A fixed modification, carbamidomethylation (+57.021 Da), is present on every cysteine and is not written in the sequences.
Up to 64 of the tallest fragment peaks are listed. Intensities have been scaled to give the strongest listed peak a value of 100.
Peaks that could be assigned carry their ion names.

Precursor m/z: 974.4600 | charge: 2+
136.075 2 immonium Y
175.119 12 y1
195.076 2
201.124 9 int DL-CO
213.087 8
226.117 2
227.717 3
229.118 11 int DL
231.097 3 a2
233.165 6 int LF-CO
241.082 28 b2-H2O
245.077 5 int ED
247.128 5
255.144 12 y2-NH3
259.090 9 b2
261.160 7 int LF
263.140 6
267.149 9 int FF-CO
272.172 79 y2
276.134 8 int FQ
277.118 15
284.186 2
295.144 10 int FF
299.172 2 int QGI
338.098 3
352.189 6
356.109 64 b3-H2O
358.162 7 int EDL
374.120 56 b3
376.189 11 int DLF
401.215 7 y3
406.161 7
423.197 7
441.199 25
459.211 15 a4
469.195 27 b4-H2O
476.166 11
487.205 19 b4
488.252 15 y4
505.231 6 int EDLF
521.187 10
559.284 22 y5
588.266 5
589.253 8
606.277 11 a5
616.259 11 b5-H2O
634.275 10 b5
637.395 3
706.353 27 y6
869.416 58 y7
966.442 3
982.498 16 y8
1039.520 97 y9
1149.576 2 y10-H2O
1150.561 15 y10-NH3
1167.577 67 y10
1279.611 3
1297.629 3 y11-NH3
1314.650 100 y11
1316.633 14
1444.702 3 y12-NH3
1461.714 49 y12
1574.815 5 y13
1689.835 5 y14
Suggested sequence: EEDLFFQGIYFASEPR 99%
Modifications: none
Precursor mass error: +0.2 ppm
Explained intensity: 86%
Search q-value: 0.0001
From protein: Porin (MXAN_5855, Q1D031)
Residues: 230-245
Protein's organism: Myxococcus xanthus

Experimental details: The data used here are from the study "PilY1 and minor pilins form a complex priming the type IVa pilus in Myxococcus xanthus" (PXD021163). The sample originates from Myxococcus xanthus DK 1622. Experimental condition: strain: DK1622 derivative. Digestion was done with trypsin. Instrument | Q Exactive.